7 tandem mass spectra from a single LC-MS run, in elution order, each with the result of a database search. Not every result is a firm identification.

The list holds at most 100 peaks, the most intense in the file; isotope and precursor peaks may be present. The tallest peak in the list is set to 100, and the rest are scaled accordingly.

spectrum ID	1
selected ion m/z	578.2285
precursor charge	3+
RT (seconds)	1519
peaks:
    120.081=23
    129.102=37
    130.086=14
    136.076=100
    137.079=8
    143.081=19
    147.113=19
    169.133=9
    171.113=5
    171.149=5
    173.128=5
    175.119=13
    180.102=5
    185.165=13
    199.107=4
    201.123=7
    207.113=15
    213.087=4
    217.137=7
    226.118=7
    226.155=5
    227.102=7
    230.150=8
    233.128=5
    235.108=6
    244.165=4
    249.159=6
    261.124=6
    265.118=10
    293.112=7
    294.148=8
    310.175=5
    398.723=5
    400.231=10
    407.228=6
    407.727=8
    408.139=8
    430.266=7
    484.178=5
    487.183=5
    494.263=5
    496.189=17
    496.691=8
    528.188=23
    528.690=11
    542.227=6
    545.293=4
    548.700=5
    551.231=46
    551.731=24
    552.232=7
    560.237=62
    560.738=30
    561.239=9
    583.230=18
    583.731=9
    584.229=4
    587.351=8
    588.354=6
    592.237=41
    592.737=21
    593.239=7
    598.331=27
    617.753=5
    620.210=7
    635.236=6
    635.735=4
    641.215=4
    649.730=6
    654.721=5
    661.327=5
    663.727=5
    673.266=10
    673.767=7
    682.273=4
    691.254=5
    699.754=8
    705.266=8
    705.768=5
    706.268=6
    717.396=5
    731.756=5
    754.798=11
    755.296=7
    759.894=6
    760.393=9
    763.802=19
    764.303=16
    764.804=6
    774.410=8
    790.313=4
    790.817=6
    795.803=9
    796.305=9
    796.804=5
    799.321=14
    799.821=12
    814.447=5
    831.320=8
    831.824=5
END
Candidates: {"AAYEDPYFEDSLM(ox)K with a calcium ion in place of two protons (+37.947 Da) (unlocalised)": 0.90}
Source protein: Extracellular solute-binding protein family 1 (Cthe_1020, A3DE73)
Fragment annotation: 120.081 imm(F); 129.102 y1-H2O+; 130.086 y1-NH3+; 136.076 imm(Y); 137.079 imm(Y) isotope; 143.081 b2+; 147.113 y1+; 230.150 y2-CH4SO+; 294.148 y2+; 407.228 y3+; 408.139 internal YED; 430.266 y4-CH4SO+; 494.263 y4+; 545.293 y5-CH4SO+; 560.237 y9-CH4SO++; 560.738 y9-CH4SO++ isotope; 561.239 y9-CH4SO++ 2nd isotope; 583.230 y9-H2O++; 583.731 y9-H2O++ isotope; 584.229 y9-H2O++ 2nd isotope; 592.237 y9++; 592.737 y9++ isotope; 593.239 y9++ 2nd isotope; 705.266 y11-H2O++; 705.768 y11-H2O++ isotope; 706.268 y11-H2O++ 2nd isotope; 763.802 y12-CH4SO++; 764.303 y12-CH4SO++ isotope; 764.804 y12-CH4SO++ 2nd isotope; 795.803 y12++; 796.305 y12++ isotope; 796.804 y12++ 2nd isotope; 799.321 y13-CH4SO++; 799.821 y13-CH4SO++ isotope; 831.320 y13++; 831.824 y13++ isotope

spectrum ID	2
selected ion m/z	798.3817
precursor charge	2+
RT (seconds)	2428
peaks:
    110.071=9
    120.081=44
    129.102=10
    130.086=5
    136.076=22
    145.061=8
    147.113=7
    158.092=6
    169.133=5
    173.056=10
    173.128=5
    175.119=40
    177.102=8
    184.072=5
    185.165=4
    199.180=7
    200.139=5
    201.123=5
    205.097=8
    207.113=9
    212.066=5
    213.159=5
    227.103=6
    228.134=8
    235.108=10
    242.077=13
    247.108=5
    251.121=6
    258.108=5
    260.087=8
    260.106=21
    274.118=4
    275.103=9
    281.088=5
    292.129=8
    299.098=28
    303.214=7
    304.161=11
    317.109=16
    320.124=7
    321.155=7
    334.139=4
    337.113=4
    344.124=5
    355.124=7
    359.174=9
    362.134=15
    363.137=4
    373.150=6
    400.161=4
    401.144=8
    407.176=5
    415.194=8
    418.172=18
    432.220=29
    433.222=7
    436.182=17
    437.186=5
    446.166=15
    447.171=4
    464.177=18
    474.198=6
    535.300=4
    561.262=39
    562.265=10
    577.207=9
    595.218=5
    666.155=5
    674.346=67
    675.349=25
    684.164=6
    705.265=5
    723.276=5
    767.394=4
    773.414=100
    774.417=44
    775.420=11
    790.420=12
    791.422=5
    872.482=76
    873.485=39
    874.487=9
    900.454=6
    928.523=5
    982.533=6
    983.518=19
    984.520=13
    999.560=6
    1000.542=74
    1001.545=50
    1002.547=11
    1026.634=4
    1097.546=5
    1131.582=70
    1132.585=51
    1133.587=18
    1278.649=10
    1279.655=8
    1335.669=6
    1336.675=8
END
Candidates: {"DGSGFMQVVLEQER picked at isotope +1": 0.99}
Theoretical neutral mass: 1593.7457 Da
Bonds covered: 12 of 13
Source protein: Asparagine--tRNA ligase (asnS, B5Y849)
Fragment annotation: 120.081 imm(F); 145.061 a2+; 158.092 y1-NH3+; 173.056 b2+; 175.119 y1+; 177.102 internal GF-CO; 185.165 internal VL-CO; 200.139 internal QV-CO; 205.097 internal GF; 213.159 internal VL; 228.134 internal QV; 242.077 b3-H2O+; 258.108 internal EQ; 260.087 b3+; 260.106 internal MQ; 274.118 internal SGF-H2O; 292.129 internal SGF; 299.098 b4-H2O+; 304.161 y2+; 317.109 b4+; 359.174 internal MQV; 407.176 internal FMQ; 415.194 y3-NH3+; 432.220 y3+; 433.222 y3+ isotope; 436.182 a5+; 437.186 a5+ isotope; 446.166 b5-H2O+; 447.171 b5-H2O+ isotope; 464.177 b5+; 561.262 y4+; 562.265 y4+ isotope; 577.207 b6-H2O+; 595.218 b6+; 674.346 y5+; 675.349 y5+ isotope; 705.265 b7-H2O+; 723.276 b7+; 773.414 y6+; 774.417 y6+ isotope; 775.420 y6+ 2nd isotope; 872.482 y7+; 873.485 y7+ isotope; 874.487 y7+ 2nd isotope; 982.533 y8-H2O+; 983.518 y8-NH3+; 984.520 y8-NH3+ isotope; 1000.542 y8+; 1001.545 y8+ isotope; 1002.547 y8+ 2nd isotope; 1131.582 y9+; 1132.585 y9+ isotope; 1133.587 y9+ 2nd isotope; 1278.649 y10+; 1279.655 y10+ isotope; 1335.669 y11+; 1336.675 y11+ isotope

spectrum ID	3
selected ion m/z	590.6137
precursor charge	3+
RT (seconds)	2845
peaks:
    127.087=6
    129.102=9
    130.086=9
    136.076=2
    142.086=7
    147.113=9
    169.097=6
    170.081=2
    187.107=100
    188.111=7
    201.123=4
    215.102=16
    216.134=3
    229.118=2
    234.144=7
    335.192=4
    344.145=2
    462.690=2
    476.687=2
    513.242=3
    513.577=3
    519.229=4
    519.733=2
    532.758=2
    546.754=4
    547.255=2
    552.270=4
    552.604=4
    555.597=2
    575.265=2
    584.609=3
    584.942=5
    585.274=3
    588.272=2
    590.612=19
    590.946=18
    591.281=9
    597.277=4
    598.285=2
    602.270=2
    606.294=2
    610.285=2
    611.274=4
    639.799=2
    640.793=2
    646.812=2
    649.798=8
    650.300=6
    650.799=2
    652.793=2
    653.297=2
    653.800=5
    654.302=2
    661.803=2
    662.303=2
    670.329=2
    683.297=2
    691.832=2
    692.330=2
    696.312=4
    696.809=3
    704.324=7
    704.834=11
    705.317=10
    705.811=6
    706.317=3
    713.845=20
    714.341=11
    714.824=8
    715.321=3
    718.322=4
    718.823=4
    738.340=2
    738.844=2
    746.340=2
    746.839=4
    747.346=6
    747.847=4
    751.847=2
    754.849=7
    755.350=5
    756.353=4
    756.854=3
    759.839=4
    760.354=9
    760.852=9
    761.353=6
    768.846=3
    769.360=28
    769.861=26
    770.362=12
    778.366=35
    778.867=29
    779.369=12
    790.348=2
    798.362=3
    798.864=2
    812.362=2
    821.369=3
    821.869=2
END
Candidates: {"DVESQINQILQETSK + a calcium ion in place of two protons (+37.947 Da) (site open)": 0.90}
Source protein: Extracellular solute-binding protein family 1 (Cthe_1020, A3DE73)
Fragment annotation: 129.102 y1-H2O+; 130.086 y1-NH3+; 147.113 y1+; 187.107 a2+; 188.111 a2+ isotope; 201.123 internal VE-CO; 215.102 b2+; 216.134 y2-H2O+; 229.118 internal VE; 234.144 y2+; 335.192 y3+; 344.145 b3+; 552.270 y14+++; 552.604 y14+++ isotope; 584.609 prec-H2O+++; 584.942 prec-NH3+++; 585.274 prec-NH3+++ isotope; 590.612 prec+++; 590.946 prec+++ isotope; 591.281 prec+++ 2nd isotope; 606.294 y10++; 670.329 y11++; 704.834 y12-H2O++; 713.845 y12++; 714.341 y12++ isotope; 769.360 y13-H2O++; 769.861 y13-H2O++ isotope; 770.362 y13-H2O++ 2nd isotope; 778.366 y13++; 778.867 y13++ isotope; 779.369 y13++ 2nd isotope

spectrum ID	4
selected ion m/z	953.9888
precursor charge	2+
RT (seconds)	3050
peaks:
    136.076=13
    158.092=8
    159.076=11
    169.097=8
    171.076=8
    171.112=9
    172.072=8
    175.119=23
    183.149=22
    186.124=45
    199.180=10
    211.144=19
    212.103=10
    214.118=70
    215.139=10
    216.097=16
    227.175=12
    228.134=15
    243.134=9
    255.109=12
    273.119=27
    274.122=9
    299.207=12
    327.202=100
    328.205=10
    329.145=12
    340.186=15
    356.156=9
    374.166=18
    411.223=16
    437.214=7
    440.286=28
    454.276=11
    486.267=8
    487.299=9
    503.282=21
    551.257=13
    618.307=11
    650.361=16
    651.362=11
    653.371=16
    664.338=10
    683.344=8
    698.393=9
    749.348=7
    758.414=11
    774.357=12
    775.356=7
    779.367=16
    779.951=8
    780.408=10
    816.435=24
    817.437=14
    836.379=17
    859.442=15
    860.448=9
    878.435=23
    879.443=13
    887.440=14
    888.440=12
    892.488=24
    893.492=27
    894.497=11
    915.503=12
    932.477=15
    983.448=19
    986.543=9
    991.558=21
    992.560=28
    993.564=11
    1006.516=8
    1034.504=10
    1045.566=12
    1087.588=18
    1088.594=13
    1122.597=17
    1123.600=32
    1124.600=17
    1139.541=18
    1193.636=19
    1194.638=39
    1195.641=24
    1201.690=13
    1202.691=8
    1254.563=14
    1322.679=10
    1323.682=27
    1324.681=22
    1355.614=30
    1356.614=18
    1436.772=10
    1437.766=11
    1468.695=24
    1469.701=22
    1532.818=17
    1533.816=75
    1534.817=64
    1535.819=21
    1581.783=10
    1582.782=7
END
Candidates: {"TGNTPLEAMVIEYAQLR picked at isotope +1": 0.99}
Theoretical neutral mass: 1904.9666 Da
Bonds covered: 11 of 16
Source protein: Pyruvate carboxyltransferase (Cthe_3157, A3DK73)
Fragment annotation: 136.076 imm(Y); 158.092 y1-NH3+; 159.076 b2+; 175.119 y1+; 255.109 b3-H2O+; 273.119 b3+; 274.122 b3+ isotope; 356.156 b4-H2O+; 374.166 b4+; 487.299 y4+; 650.361 y5+; 651.362 y5+ isotope; 892.488 y7+; 893.492 y7+ isotope; 894.497 y7+ 2nd isotope; 991.558 y8+; 992.560 y8+ isotope; 993.564 y8+ 2nd isotope; 1122.597 y9+; 1123.600 y9+ isotope; 1124.600 y9+ 2nd isotope; 1193.636 y10+; 1194.638 y10+ isotope; 1195.641 y10+ 2nd isotope; 1322.679 y11+; 1323.682 y11+ isotope; 1324.681 y11+ 2nd isotope; 1532.818 y13+; 1533.816 y13+ isotope; 1534.817 y13+ 2nd isotope; 1535.819 y13+ 3rd isotope

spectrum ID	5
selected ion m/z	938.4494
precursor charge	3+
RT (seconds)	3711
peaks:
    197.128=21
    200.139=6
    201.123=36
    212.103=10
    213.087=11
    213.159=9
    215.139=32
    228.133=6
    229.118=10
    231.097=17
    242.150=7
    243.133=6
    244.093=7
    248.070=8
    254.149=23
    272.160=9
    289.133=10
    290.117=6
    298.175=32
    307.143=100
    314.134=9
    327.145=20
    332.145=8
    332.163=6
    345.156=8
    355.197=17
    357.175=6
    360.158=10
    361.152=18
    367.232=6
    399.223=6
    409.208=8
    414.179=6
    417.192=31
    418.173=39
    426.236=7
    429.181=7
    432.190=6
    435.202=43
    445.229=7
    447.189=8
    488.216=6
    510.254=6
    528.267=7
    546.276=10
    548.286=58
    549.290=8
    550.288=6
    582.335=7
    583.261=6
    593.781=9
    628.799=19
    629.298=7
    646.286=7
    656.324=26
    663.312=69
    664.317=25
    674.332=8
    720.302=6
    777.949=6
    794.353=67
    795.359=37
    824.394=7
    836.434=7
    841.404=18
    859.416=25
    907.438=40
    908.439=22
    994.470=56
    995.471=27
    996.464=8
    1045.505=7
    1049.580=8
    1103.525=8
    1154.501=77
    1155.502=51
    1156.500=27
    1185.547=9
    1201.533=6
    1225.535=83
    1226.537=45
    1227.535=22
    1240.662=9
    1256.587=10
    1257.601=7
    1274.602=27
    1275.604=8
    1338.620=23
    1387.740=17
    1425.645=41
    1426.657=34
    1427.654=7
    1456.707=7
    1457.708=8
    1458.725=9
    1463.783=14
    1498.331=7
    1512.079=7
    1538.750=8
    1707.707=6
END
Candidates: {"LTTETGAGQWGTALSLAC(cam)SLMDLQC(cam)K picked at isotope +1": 0.99}
Theoretical neutral mass: 2811.3241 Da
Bonds covered: 17 of 25
Source protein: Tryptophan synthase beta chain 2 (trpB2, O27520)
Fragment annotation: 197.128 b2-H2O+; 201.123 internal LS; 213.087 internal TE-H2O; 215.139 b2+; 229.118 internal DL; 231.097 internal TE; 242.150 internal LQ; 248.070 internal C(cam)S; 254.149 internal ALS-H2O; 272.160 internal ALS; 289.133 y2-H2O+; 290.117 y2-NH3+; 298.175 b3-H2O+; 307.143 y2+; 314.134 internal TTE-H2O; 327.145 internal WGT-H2O; 332.145 internal TTE; 332.163 y5++; 345.156 internal WGT; 357.175 internal DLQ; 360.158 internal LMD; 361.152 internal C(cam)SL; 417.192 y3-H2O+; 418.173 y3-NH3+; 432.190 internal SLAC(cam); 435.202 y3+; 445.229 b4+; 447.189 internal SLMD; 488.216 internal MDLQ; 528.267 b5-H2O+; 546.276 b5+; 548.286 y4+; 549.290 y4+ isotope; 646.286 y5-NH3+; 656.324 b7-H2O+; 663.312 y5+; 664.317 y5+ isotope; 674.332 b7+; 794.353 y6+; 795.359 y6+ isotope; 841.404 b9-H2O+; 859.416 b9+; 907.438 y7+; 908.439 y7+ isotope; 994.470 y8+; 995.471 y8+ isotope; 1154.501 y9+; 1155.502 y9+ isotope; 1156.500 y9+ 2nd isotope; 1185.547 b12-H2O+; 1225.535 y10+; 1226.537 y10+ isotope; 1227.535 y10+ 2nd isotope; 1256.587 b13-H2O+; 1274.602 b13+; 1275.604 b13+ isotope; 1338.620 y11+; 1425.645 y12+; 1426.657 y12+ isotope; 1427.654 y12+ 2nd isotope; 1456.707 b15-H2O+; 1457.708 b15-H2O+ isotope

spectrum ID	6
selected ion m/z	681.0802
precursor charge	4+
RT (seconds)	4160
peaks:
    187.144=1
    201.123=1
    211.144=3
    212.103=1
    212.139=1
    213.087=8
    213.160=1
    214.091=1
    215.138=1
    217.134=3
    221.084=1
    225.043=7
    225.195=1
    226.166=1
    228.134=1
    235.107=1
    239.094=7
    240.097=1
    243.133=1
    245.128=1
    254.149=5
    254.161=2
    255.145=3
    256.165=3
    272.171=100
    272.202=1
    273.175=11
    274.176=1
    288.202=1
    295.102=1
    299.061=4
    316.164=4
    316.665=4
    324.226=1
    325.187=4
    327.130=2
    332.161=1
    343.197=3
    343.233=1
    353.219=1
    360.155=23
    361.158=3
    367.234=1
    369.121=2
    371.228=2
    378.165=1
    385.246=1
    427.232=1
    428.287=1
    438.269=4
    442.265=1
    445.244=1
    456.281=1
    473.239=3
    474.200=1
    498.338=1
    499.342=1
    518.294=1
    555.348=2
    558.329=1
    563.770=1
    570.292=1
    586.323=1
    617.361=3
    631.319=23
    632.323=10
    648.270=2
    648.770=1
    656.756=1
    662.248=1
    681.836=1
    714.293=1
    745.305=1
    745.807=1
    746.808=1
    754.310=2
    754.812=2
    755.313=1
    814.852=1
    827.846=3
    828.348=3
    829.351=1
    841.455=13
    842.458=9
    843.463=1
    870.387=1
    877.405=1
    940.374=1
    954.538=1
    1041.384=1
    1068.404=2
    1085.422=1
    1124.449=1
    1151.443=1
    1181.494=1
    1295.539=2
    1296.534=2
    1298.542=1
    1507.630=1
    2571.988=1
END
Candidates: {"AIASLVSDEELNPDFILPLPFDPR with an iron(III) ion in place of three protons (+52.911 Da) (unlocalised)": 0.40}
Fragment annotation: 201.123 internal SL; 211.144 internal LP; 212.103 internal NP; 213.087 internal PD; 213.160 internal LV; 214.091 internal PD isotope; 215.138 internal EL-CO; 217.134 internal PF-CO; 228.134 internal LN; 243.133 internal EL; 245.128 internal PF; 254.161 y2-H2O+; 255.145 y2-NH3+; 256.165 b3+; 272.171 y2+; 273.175 y2+ isotope; 274.176 y2+ 2nd isotope; 316.164 y5++; 324.226 internal ILP; 325.187 b4-H2O+; 327.130 internal NPD; 343.197 b4+; 360.155 internal PDF; 361.158 internal PDF isotope; 371.228 internal ASLV; 385.246 internal IASL; 428.287 a5+; 438.269 b5-H2O+; 456.281 b5+; 473.239 internal PDFI; 474.200 internal NPDF; 555.348 b6+; 570.292 internal PLPFD; 586.323 internal PDFIL; 631.319 y5+; 632.323 y5+ isotope; 841.455 y7+; 842.458 y7+ isotope; 843.463 y7+ 2nd isotope; 954.538 y8+; 1068.404 b10+; 1181.494 b11+; 1295.539 b12+; 1296.534 b12+ isotope

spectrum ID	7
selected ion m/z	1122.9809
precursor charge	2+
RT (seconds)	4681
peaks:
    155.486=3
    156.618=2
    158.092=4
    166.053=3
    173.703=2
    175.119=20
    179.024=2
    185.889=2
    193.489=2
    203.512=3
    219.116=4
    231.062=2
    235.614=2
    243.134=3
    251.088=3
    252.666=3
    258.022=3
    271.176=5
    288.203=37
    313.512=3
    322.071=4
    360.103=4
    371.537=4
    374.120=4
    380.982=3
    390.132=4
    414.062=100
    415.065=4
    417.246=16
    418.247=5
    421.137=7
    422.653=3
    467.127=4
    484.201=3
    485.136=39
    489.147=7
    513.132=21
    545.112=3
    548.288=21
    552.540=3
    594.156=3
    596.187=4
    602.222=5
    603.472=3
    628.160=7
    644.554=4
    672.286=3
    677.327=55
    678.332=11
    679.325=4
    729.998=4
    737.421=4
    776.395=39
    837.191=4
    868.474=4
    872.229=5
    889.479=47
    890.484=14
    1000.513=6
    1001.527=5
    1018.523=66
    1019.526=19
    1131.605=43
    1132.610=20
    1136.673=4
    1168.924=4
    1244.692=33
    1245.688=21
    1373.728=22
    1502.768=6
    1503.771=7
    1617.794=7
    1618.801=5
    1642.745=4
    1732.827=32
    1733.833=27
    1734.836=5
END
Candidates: {"C(triox)DM(ox)VDDEELLELVEMEIR": 0.85}
Theoretical neutral mass: 2243.9484 Da
Bonds covered: 15 of 17
Source protein: Elongation factor Tu (tuf, A3DJ00)
Fragment annotation: 158.092 y1-NH3+; 175.119 y1+; 231.062 internal DD; 243.134 internal EL; 271.176 y2-NH3+; 288.203 y2+; 360.103 internal DDE; 374.120 internal DEE; 390.132 internal EME; 414.062 b3+; 415.065 b3+ isotope; 417.246 y3+; 418.247 y3+ isotope; 485.136 a4+; 489.147 internal DDEE; 513.132 b4+; 548.288 y4+; 628.160 b5+; 677.327 y5+; 678.332 y5+ isotope; 776.395 y6+; 872.229 b7+; 889.479 y7+; 890.484 y7+ isotope; 1000.513 y8-H2O+; 1018.523 y8+; 1019.526 y8+ isotope; 1131.605 y9+; 1132.610 y9+ isotope; 1244.692 y10+; 1245.688 y10+ isotope; 1373.728 y11+; 1502.768 y12+; 1503.771 y12+ isotope; 1617.794 y13+; 1618.801 y13+ isotope; 1732.827 y14+; 1733.833 y14+ isotope; 1734.836 y14+ 2nd isotope

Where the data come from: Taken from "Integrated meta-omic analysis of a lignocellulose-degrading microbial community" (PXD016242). Sample details: organism: SEM1b microbial consortium (Ruminiclostridium thermocellum, Coprothermobacter proteolyticus, Methanothermobacter thermautotrophicus and others); material: cells from culture; medium: spruce cellulose medium; time: 13 h. Digestion protease: trypsin. The instrument in this experiment was Q Exactive; ions were fragmented by HCD.